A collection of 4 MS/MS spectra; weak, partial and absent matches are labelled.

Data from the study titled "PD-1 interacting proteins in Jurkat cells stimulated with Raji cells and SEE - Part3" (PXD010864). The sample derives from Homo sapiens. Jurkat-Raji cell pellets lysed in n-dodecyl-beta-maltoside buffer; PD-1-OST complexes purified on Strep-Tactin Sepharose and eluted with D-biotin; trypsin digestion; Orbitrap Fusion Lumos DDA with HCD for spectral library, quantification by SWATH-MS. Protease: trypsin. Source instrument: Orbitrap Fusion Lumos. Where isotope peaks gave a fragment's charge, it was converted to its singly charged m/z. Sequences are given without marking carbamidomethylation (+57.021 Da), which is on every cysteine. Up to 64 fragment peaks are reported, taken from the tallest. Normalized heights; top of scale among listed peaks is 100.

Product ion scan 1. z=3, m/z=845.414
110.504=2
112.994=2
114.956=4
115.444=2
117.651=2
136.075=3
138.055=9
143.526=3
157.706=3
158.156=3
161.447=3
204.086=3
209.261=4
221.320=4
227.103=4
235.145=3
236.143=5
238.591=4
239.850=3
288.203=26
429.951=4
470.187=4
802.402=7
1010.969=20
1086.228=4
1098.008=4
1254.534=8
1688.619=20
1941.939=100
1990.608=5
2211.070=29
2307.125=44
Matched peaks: y2 at 288.203; y19 at 1941.939; y22 at 2211.070; y24+++ at 802.402; b2 at 227.103
Sequence: EPPPTAPSSGWGPAGSRPESSVDLR, probability 60%

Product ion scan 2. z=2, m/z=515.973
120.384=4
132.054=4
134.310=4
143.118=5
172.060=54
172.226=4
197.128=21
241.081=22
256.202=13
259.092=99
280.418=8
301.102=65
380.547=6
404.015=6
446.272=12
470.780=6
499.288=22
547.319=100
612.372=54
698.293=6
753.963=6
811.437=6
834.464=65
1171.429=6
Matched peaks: none
Sequence: no confident match

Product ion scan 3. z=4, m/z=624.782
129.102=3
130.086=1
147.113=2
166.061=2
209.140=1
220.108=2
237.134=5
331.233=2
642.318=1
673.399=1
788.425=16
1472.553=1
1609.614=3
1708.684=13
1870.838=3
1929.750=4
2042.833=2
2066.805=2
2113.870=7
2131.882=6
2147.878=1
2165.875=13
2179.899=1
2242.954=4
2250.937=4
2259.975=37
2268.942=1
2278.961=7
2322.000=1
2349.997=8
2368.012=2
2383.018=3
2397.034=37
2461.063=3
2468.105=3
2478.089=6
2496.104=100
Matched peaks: none
Sequence: unknown

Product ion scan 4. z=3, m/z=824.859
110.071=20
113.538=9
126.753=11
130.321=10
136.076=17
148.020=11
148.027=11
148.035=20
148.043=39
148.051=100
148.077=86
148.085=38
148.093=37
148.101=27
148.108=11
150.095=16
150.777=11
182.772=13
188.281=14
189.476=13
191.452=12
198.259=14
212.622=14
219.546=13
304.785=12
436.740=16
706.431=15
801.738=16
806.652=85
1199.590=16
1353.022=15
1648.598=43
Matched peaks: none
Sequence: unknown